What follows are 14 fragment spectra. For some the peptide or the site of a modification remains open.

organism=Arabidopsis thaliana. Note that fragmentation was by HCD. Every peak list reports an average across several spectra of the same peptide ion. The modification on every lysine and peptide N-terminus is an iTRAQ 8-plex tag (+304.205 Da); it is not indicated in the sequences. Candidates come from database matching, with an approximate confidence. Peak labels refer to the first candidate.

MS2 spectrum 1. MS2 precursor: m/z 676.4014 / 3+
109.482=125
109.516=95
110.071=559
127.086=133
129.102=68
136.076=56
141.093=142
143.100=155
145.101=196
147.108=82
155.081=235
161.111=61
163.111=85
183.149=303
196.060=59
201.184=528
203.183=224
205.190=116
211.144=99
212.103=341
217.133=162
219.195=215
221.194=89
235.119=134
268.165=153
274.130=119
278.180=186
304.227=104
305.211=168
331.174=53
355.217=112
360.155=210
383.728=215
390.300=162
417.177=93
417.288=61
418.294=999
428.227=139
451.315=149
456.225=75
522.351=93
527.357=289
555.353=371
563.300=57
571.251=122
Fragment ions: y(1) +K (451.32) | y(2) +A (522.35) | b(1) +L (418.29) | b(2) +H (555.35) | b(2)++ (278.18) | b(4)++ +PG (355.22) | b(5)++ +G (383.73) | b(8)++ +PFD (563.30) | a(1) (390.30) | a(2) (527.36) | internal PGG (212.10) | internal PLG (268.17) | internal PFD (360.16) | internal GPFD (417.18) | internal PGGPF (456.23) | internal PGGPFD (571.25) | imm. H (110.07) | cleaved tag (305.21)
Interpretation: LHPGGPFDPLGLAK
Certainty: firm, 99%
Modified residues: only the fixed ones
Elemental formula: C81[13C]14H151N23[15N]2O23
Theoretical neutral mass: 2026.1825 Da
Intensity explained: 53%
Source protein: Chlorophyll a-b binding protein CP26, chloroplastic (LHCB5, Q9XF89)

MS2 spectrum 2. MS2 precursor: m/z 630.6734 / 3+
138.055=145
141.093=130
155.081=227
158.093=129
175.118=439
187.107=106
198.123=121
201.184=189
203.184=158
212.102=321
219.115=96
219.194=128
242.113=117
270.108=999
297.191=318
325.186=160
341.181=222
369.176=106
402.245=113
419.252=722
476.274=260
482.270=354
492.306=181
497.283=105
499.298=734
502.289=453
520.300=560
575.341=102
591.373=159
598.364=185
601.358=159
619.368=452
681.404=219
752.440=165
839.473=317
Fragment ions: y(1) +R (175.12) | y(4) +GGI (402.25) | y(5) +P (499.30) | y(6) +V (598.36) | b(1) +N (419.25) | b(2) +T (520.30) | b(3) +V (619.37) | y(1)-NH3 (158.09) | y(5)-NH3 (482.27) | y(7)-CH4SO (681.40) | y(8)-CH4SO (752.44) | y(9)-CH4SO (839.47) | b(2)-H2O (502.29) | b(3)-H2O (601.36) | a(2) (492.31) | a(3) (591.37) | internal PG (155.08) | internal VS (187.11) | internal PGG (212.10) | internal PGD (270.11) | internal PGGI (325.19) | internal VPGD (369.18)
Interpretation: NTVPGDVSAM[Oxidation]VPGGIR
Certainty: good, 90%
Modified residues: oxidation on M10
Elemental formula: C73[13C]7H136N23[15N]O26S
Theoretical neutral mass: 1888.9984 Da
Intensity explained: 78%

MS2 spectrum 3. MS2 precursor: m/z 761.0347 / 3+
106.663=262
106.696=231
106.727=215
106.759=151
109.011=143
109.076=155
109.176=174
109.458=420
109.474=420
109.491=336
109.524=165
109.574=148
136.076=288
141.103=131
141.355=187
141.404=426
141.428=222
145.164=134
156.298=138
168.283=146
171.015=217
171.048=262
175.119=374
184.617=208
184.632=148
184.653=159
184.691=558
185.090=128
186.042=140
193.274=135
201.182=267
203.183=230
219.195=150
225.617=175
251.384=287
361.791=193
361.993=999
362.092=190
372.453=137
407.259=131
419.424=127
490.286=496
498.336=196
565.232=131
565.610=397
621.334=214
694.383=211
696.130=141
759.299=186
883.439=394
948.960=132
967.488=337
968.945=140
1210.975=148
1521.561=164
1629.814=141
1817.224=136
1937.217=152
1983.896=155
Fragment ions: y(1) +R (175.12) | y(6) (694.38) | y(9) +GSE (967.49) | b(2) +GQ (490.29) | b(3) +M (621.33) | b(5) +FD (883.44)
Interpretation: GQMFDM[Oxidation]QGVGSEGTTFLR
Certainty: good, 90%
Modified residues: oxidation on M6
Elemental formula: C90[13C]7H153N26[15N]O32S2
Theoretical neutral mass: 2280.0822 Da
Intensity explained: 15%
Source protein: Putative elongation factor TypA-like SVR3, chloroplastic (SVR3, F4K410)

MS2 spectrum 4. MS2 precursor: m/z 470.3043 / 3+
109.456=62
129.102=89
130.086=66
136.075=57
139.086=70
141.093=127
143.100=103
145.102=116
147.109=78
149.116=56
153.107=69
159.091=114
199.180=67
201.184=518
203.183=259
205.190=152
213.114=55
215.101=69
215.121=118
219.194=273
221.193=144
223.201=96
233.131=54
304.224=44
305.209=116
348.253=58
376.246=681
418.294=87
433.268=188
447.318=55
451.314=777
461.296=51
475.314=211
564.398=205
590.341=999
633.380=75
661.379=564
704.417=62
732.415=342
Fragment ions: y(1) +K (451.31) | y(2) +I (564.40) | b(1) +A (376.25) | b(2) +V (475.31) | b(3) +D (590.34) | b(4) +A (661.38) | b(5) +A (732.42) | a(1) (348.25) | a(2) (447.32) | a(4) (633.38) | a(5) (704.42) | internal VD (215.10) | cleaved tag (305.21)
Interpretation: AVDAALIK
Certainty: firm, 99%
Modified residues: only the fixed ones
Elemental formula: C50[13C]14H113N15[15N]2O17
Theoretical neutral mass: 1407.8911 Da
Intensity explained: 58%

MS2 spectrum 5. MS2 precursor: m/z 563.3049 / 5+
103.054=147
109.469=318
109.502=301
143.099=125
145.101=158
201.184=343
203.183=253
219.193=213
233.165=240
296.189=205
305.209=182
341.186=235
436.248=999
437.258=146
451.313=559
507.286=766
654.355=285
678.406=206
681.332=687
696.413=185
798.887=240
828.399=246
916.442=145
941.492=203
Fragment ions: y(1) +K (451.31) | y(4) +SGT (696.41) | b(1) +M (436.25) | b(2) +A (507.29) | b(3) +F (654.36) | b(5) +FD (916.44) | b(11)++ (798.89) | y(3)-H2O++ (296.19) | y(4)-H2O (678.41) | internal PSR (341.19) | internal PSRPQD (681.33) | cleaved tag (305.21) | b(1) M+1 (437.26)
Interpretation: MAFFDPSRPQDFLFISGTK
Certainty: good, 90%
Modified residues: only the fixed ones
Elemental formula: C117[13C]14H198N30[15N]2O34S
Theoretical neutral mass: 2811.4879 Da
Intensity explained: 66%
Source protein: ATP sulfurylase 1, chloroplastic (APS1, Q9LIK9)

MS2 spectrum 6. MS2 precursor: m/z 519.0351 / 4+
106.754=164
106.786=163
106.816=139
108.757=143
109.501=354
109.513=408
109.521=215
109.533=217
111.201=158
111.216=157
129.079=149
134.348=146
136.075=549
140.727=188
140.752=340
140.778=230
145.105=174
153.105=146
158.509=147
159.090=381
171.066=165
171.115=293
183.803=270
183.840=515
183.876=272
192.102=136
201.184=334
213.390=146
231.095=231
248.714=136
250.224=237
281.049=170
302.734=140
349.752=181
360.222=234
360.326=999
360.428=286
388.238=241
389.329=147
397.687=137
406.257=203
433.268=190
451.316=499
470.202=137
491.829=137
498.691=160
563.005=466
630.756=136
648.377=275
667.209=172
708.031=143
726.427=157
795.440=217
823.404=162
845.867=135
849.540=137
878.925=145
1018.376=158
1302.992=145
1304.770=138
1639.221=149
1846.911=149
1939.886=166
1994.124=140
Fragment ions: y(1) +K (451.32) | b(1) +T (406.26) | b(3) +IE (648.38) | b(4) +F (795.44) | imm. Y (136.08)
Interpretation: TIEFYTEVFGMK
Certainty: good, 90%
Modified residues: only the fixed ones
Elemental formula: C83[13C]14H149N19[15N]2O26S
Theoretical neutral mass: 2072.1114 Da
Intensity explained: 12%
Source protein: Lactoylglutathione lyase GLX1 (GLX1, O65398)

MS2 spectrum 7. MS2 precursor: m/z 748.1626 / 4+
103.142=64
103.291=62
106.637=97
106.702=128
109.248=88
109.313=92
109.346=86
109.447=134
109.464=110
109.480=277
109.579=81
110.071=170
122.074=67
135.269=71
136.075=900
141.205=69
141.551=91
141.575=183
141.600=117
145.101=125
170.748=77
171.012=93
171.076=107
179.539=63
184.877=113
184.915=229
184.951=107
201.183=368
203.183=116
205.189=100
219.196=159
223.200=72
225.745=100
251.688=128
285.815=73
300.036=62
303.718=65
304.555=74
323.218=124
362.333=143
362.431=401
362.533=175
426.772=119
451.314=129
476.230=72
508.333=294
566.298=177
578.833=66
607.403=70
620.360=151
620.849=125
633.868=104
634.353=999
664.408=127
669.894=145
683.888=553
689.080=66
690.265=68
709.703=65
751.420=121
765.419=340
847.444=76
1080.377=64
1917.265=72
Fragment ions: y(1) +K (451.31) | y(2) +G (508.33) | y(3) +V (607.40) | b(2)++ +KD (426.77) | b(6)++ (634.35) | b(7)++ +V (683.89) | b(8)++ +Y (765.42) | imm. Y (136.08)
Interpretation: KDETGQVYYLYEIDGVGK
Certainty: good, 90%
Modified residues: only the fixed ones
Elemental formula: C115[13C]21H213N30[15N]3O41
Theoretical neutral mass: 2988.6212 Da
Intensity explained: 34%
Source protein: Thylakoid lumenal 19 kDa protein, chloroplastic (At3g63540, P82658)

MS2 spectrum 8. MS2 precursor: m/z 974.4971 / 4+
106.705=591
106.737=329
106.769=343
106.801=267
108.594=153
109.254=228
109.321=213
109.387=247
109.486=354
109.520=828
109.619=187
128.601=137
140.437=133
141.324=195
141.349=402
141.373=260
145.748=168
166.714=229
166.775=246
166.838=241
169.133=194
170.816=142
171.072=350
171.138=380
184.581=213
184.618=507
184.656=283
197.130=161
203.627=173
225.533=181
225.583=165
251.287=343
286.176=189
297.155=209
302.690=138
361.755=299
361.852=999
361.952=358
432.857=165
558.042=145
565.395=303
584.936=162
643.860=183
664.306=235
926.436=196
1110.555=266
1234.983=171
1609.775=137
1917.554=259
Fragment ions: y(3) +PVA (286.18) | b(3) +EDD (664.31) | b(5) +VY (926.44) | b(7) +IA (1110.56)
Interpretation: EDDVYIAPAQVVTQAAFVPEAPLTTTDYPAMPVA
Certainty: tentative, 60%

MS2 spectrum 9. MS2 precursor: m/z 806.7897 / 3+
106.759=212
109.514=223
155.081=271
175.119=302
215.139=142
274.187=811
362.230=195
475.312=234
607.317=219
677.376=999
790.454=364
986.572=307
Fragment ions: y(1) +R (175.12) | y(2) +V (274.19) | y(5) +FAD (607.32) | b(1) +G (362.23) | b(2) +I (475.31) | b(4) +SD (677.38) | b(5) +I (790.45) | b(7)-H2O (986.57) | internal PG (155.08) | internal IT (215.14)
Interpretation: GISDIITIPGLVNVDFADVR
Certainty: good, 90%
Modified residues: only the fixed ones
Elemental formula: C102[13C]7H180N27[15N]O33
Theoretical neutral mass: 2417.3473 Da
Intensity explained: 90%

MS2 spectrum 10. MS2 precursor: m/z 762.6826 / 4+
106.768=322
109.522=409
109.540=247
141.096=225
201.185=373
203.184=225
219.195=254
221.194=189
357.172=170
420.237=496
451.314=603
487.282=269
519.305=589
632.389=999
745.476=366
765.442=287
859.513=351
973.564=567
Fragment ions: y(1) +K (451.31) | y(5) (765.44) | b(1) +D (420.24) | b(2) +V (519.31) | b(3) +I (632.39) | b(4) +L (745.48) | b(5) +N (859.51) | b(6) +N (973.56) | internal LQD (357.17)
Interpretation: DVILNNLALSDVELQDLIAGADK
Certainty: good, 90%
Modified residues: only the fixed ones
Elemental formula: C120[13C]14H227N33[15N]2O44
Theoretical neutral mass: 3046.7012 Da
Intensity explained: 64%
Source protein: Thylakoid lumenal 19 kDa protein, chloroplastic (At3g63540, P82658)

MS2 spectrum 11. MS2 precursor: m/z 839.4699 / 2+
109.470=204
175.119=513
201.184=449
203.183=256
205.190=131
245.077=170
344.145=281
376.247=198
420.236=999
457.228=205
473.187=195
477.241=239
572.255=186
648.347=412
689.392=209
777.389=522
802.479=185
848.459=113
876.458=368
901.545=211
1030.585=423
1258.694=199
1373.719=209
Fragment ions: y(1) +R (175.12) | y(5) (477.24) | y(7) +LV (689.39) | y(8) +I (802.48) | y(9) +V (901.55) | y(10) +E (1030.59) | b(1) +D (420.24) | b(3) +ID (648.35) | b(4) +E (777.39) | b(5) +V (876.46) | b(9) (1258.69) | a(5) (848.46) | internal DE (245.08) | internal DEV (344.15) | internal IDEV (457.23)
Interpretation: DIDEVILVGGSTR
Certainty: firm, 99%
Modified residues: only the fixed ones
Elemental formula: C65[13C]7H124N19[15N]O25
Theoretical neutral mass: 1676.9252 Da
Intensity explained: 73%

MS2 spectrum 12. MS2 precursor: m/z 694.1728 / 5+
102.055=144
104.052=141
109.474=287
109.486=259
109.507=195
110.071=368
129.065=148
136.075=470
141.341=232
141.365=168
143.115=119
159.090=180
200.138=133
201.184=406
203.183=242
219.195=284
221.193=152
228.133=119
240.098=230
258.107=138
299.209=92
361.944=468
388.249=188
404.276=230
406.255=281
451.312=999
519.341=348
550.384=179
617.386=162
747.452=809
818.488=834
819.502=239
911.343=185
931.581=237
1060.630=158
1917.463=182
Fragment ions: y(1) +K (451.31) | y(2) +V (550.38) | b(1) +T (406.26) | b(2) +I (519.34) | b(4) +LD (747.45) | b(5) +A (818.49) | b(6) +I (931.58) | b(7) +E (1060.63) | internal QV-CO (200.14) | internal QV (228.13) | internal EQ-H2O (240.10) | internal EQ (258.11) | imm. E (102.06) | imm. M (104.05) | imm. H (110.07) | imm. Y (136.08) | b(5) M+1 (819.50)
Interpretation: TILDAIEQVGGIYVVTADHGNAEDMVK
Certainty: good, 90%
Modified residues: only the fixed ones
Elemental formula: C138[13C]14H248N38[15N]2O49S
Theoretical neutral mass: 3465.8275 Da
Intensity explained: 58%
Source protein: Probable 2,3-bisphosphoglycerate-independent phosphoglycerate mutase 2 (PGM2, Q9M9K1)

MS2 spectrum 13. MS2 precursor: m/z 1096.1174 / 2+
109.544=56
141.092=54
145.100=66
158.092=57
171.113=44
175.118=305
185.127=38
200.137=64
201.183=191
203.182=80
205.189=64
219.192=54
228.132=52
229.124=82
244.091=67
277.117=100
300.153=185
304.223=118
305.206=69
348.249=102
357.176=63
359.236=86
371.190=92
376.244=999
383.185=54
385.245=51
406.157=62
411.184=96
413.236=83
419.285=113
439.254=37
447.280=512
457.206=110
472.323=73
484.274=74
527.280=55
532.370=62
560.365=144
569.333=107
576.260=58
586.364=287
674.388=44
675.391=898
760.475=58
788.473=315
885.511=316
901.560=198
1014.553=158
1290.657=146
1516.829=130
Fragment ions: y(1) +R (175.12) | y(3) +IA (359.24) | y(4) +I (472.32) | y(5) +N (586.36) | y(8) +GLE (885.51) | y(9) +E (1014.55) | y(11) +FE (1290.66) | y(13) +LI (1516.83) | b(1) +A (376.24) | b(2) +A (447.28) | b(3) +L (560.37) | b(4) +D (675.39) | b(5) +L (788.47) | b(6) +I (901.56) | y(1)-NH3 (158.09) | y(2)-NH3 (229.12) | y(5)-NH3 (569.33) | a(1) (348.25) | a(2) (419.29) | a(3) (532.37) | a(5) (760.48) | internal GL (171.11) | internal AL (185.13) | internal NI-CO (200.14) | internal NI (228.13) | internal EN (244.09) | internal FE (277.12) | internal ALD (300.15) | internal LEN (357.18) | internal FEE (406.16) | internal ALDL (413.24) | cleaved tag (305.21)
Interpretation: AALDLIFEEGLENIIAR
Certainty: firm, 99%
Modified residues: only the fixed ones
Elemental formula: C92[13C]7H163N24[15N]O30
Theoretical neutral mass: 2190.2203 Da
Intensity explained: 82%
Source protein: Serine--glyoxylate aminotransferase (AGT1, Q56YA5)

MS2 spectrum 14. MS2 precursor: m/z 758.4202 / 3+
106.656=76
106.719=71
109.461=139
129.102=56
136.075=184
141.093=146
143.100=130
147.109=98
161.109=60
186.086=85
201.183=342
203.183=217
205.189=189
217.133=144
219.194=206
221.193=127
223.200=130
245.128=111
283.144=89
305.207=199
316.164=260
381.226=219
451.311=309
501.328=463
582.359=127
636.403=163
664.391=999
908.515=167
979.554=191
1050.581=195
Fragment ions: y(1) +K (451.31) | y(2) +M (582.36) | b(2) +PV (501.33) | b(3) +Y (664.39) | b(5) +PF (908.52) | b(6) +A (979.55) | b(7) +A (1050.58) | a(3) (636.40) | internal GQ (186.09) | internal PF-CO (217.13) | internal PF (245.13) | internal PFA (316.16) | imm. Y (136.08) | cleaved tag (305.21)
Interpretation: PVYPFAAIVGQDEMK
Certainty: firm, 99%
Modified residues: only the fixed ones
Elemental formula: C91[13C]14H165N23[15N]2O28S
Theoretical neutral mass: 2272.2387 Da
Intensity explained: 61%